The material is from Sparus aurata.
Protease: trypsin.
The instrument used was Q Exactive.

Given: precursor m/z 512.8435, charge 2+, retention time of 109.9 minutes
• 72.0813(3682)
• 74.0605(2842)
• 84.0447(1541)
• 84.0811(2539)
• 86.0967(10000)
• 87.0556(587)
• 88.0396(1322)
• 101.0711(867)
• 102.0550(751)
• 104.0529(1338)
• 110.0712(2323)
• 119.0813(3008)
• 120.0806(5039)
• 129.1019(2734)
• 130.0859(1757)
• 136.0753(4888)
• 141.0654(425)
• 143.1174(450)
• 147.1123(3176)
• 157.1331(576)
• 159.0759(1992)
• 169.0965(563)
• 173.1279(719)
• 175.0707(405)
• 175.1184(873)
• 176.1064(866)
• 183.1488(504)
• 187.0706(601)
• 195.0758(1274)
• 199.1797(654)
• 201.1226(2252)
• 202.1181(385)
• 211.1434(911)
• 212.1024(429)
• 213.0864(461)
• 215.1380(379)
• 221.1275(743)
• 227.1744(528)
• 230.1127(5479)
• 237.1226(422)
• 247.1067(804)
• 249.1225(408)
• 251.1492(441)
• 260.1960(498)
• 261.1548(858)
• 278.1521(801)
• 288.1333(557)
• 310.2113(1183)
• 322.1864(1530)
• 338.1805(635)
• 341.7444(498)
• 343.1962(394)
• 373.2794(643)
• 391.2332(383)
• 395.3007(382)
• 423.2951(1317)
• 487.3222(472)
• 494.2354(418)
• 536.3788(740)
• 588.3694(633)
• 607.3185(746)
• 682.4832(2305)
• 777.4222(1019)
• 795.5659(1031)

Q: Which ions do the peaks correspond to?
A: Imm-V at 72.0813 | a1+ at 74.0605 | Imm-Q-NH3 at 84.0447 | Imm-K-NH3 at 84.0811 | Imm-L/I at 86.0967 | Imm-Q at 101.0711 | y1-H2O+ at 129.1019 | y1-NH3+ at 130.0859 | y1+ at 147.1123 | a2+ at 202.1181 | b2-H2O+ at 212.1024 | b2-NH3+ at 213.0864 | b2+ at 230.1127 | y2+ at 260.1960 | internal PLV at 310.2113 | y6++ at 341.7444 | b3+ at 343.1962 | y3+ at 373.2794 | internal LPLV at 423.2951 | internal PLVLL at 536.3788 | y6+ at 682.4832 | y7+ at 795.5659

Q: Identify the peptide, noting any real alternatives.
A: {"TQLPLVLLK": 0.99}

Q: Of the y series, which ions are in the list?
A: y1, y2, y3, y6 and y7.

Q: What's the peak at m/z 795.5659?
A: It is y7+ at m/z 795.5659: the last 7 residues (LPLVLLK), charge 1+.

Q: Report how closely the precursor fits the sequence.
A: The error is +3.1 ppm, given a calculated m/z of 512.8419.

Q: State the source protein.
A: Inhibitor of nuclear factor kappa-B kinase subunit alpha (CHUK, A0A671YKM0), residues 430 to 438.